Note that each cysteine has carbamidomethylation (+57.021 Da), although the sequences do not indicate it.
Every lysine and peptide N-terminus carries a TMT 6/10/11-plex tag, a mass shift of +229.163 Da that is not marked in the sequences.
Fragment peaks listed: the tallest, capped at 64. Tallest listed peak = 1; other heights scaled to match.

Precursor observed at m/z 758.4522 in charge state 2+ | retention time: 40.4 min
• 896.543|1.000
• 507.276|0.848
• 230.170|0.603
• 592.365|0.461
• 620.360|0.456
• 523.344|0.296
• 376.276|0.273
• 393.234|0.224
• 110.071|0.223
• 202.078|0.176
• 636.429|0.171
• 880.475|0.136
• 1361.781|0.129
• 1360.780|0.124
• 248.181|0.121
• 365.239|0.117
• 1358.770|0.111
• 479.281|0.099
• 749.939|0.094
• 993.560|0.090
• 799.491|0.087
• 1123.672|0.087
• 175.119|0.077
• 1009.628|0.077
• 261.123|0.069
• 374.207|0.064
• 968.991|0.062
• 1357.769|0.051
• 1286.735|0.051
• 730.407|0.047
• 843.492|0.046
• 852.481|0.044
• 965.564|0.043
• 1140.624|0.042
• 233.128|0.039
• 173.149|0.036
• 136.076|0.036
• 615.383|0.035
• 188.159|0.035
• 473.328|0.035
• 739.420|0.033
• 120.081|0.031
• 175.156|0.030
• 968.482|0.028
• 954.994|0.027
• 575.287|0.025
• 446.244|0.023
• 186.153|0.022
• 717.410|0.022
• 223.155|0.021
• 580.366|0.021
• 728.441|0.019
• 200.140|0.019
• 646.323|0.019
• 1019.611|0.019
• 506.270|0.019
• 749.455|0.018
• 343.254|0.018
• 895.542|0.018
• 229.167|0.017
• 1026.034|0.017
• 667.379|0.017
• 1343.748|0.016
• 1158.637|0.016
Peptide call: YNIPYIFK
Estimated confidence: confident
Calculated mass: 1514.8903 Da | Precursor mass error: -0.3 ppm | Measured neutral mass: 1514.890 Da | Order not shown by the fragments: none
Annotated peaks:
376.276 → y1 +K
523.344 → y2 +F
636.429 → y3 +I
799.491 → y4 +Y
896.543 → y5 +P
1009.628 → y6 +I
1123.672 → y7 +N
393.234 → b1 +Y
507.276 → b2 +N
620.360 → b3 +I
717.410 → b4 +P
880.475 → b5 +Y
993.560 → b6 +I
1140.624 → b7 +F
365.239 → a1
479.281 → a2
592.365 → a3
852.481 → a5
965.564 → a6
749.939 → precursor-NH3^2+
233.128 → int. PY-CO
261.123 → int. PY
374.207 → int. IPY
120.081 → imm. F
136.076 → imm. Y
230.170 → cleaved tag

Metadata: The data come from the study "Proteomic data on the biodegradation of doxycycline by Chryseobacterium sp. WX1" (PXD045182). Taxon: Chryseobacterium sp. P567. Proteins were digested with trypsin. Data were collected with HCD fragmentation on Orbitrap Exploris 480.